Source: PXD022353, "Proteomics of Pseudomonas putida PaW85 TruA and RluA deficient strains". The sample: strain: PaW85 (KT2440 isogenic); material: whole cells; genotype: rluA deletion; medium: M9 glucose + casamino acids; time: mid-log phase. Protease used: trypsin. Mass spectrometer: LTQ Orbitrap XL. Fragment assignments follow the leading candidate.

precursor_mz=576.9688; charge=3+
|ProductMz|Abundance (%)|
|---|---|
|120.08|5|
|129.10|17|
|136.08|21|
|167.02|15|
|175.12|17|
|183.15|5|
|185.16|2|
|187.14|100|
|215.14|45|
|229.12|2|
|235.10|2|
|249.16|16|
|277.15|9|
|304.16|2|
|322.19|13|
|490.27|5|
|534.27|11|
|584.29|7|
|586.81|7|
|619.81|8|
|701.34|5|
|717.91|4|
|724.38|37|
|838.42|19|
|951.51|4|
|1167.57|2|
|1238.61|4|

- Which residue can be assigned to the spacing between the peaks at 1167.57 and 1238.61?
  Measured gap 71.04 versus residue mass 71.04: a match to alanine (A).

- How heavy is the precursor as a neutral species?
  1727.885 Da. Working: subtract the proton mass 1.00728 from the m/z, then multiply by 3.

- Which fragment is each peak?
  y1 +R at 175.12, y4 +SLD at 490.27, y6 +PH at 724.38, y7 +N at 838.42, y8 +I at 951.51, y10 +TD at 1167.57, y10^2 at 584.29, y11 +A at 1238.61, y11^2 at 619.81, y12^2 +Y at 701.34, b2 +TI at 215.14, a2 at 187.14, internal-DI at 229.12, internal-IY-28 at 249.16, internal-IY at 277.15, immonium Y at 136.08

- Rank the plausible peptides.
  TIIYATDINPHSLDR 0.99

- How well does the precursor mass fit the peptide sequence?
  m/z (calc) = 576.9687; error = +0.2 ppm.